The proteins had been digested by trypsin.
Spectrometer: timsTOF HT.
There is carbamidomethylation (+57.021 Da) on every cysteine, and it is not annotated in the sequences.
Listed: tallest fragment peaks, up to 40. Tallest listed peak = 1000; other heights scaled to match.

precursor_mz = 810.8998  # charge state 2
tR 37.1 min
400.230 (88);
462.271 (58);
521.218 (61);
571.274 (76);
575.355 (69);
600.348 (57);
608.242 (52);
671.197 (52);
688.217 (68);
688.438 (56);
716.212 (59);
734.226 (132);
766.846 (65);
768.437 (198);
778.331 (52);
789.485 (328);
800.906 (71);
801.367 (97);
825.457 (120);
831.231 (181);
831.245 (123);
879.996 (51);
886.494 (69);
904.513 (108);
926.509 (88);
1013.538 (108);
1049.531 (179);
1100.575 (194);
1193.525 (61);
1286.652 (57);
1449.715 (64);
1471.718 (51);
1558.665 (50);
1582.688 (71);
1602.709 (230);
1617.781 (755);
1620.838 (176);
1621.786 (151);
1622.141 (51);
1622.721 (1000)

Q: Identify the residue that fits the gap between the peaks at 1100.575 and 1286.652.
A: The spacing of 186.077 matches tryptophan (W), whose residue mass is 186.079.

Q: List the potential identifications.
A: GNYWSSTGPASLPGAR
Chance of being right: 0.99

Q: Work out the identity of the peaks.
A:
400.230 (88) y4;
462.271 (58) ?;
521.218 (61) b4;
571.274 (76) ?;
575.355 (69) ?;
600.348 (57) y6;
608.242 (52) b5;
671.197 (52) ?;
688.217 (68) ?;
688.438 (56) ?;
716.212 (59) ?;
734.226 (132) ?;
766.846 (65) ?;
768.437 (198) y8;
778.331 (52) ?;
789.485 (328) ?;
800.906 (71) ?;
801.367 (97) ?;
825.457 (120) y9;
831.231 (181) ?;
831.245 (123) ?;
879.996 (51) ?;
886.494 (69) ?;
904.513 (108) ?;
926.509 (88) y10;
1013.538 (108) y11;
1049.531 (179) ?;
1100.575 (194) y12;
1193.525 (61) ?;
1286.652 (57) y13;
1449.715 (64) y14;
1471.718 (51) ?;
1558.665 (50) ?;
1582.688 (71) ?;
1602.709 (230) ?;
1617.781 (755) ?;
1620.838 (176) ?;
1621.786 (151) ?;
1622.141 (51) ?;
1622.721 (1000) ?